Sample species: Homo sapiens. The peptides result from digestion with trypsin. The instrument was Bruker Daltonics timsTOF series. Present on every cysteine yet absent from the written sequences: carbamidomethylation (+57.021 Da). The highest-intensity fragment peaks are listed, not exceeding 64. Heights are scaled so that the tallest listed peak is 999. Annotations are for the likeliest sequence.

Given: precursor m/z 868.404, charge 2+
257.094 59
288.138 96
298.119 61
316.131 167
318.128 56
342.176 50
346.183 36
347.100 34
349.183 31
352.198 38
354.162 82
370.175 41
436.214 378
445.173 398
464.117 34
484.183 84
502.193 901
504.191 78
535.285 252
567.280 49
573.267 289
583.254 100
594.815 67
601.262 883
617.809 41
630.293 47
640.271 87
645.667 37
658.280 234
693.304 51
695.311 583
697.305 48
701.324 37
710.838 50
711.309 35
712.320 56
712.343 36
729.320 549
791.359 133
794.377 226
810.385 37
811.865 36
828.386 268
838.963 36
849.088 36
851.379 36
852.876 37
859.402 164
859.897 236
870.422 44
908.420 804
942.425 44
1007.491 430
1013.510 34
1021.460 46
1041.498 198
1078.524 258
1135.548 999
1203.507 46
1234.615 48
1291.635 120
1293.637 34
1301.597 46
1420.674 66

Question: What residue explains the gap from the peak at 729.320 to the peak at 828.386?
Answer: Observed difference: 99.066. Matching residue: valine (V). Residue mass: 99.068.

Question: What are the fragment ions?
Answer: 349.183 [y3]; 436.214 [y4]; 535.285 [y5]; 695.311 [y6]; 794.377 [y7]; 908.420 [y8]; 1007.491 [y9]; 1078.524 [y10]; 1135.548 [y11]; 1234.615 [y12]; 617.809 [y12²⁺]; 1291.635 [y13]; 1420.674 [y14]; 710.838 [y14²⁺]; 316.131 [b2]; 445.173 [b3]; 502.193 [b4]; 601.262 [b5]; 658.280 [b6]; 729.320 [b7]; 828.386 [b8]; 942.425 [b9]; 1041.498 [b10]; 298.119 [b2-H2O]; 484.183 [b4-H2O]; 583.254 [b5-H2O]; 640.271 [b6-H2O]; 711.309 [b7-H2O]; 810.385 [b8-H2O]; 288.138 [a2]; 573.267 [a5]; 630.293 [a6]; 701.324 [a7]; 859.402 [p-H2O²⁺]; 859.897 [p-NH3²⁺]; 342.176 [int(GAVN)]; 347.100 [int(CEG)]

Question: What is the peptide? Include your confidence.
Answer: [Acetyl]-LCEGVGAVNVCVSSSR 90%

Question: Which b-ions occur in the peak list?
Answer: b2, b3, b4, b5, b6, b7, b8, b9 and b10.

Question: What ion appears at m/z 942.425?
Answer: m/z 942.425 is b9: the first 9 residues (LCEGVGAVN), charge 1+.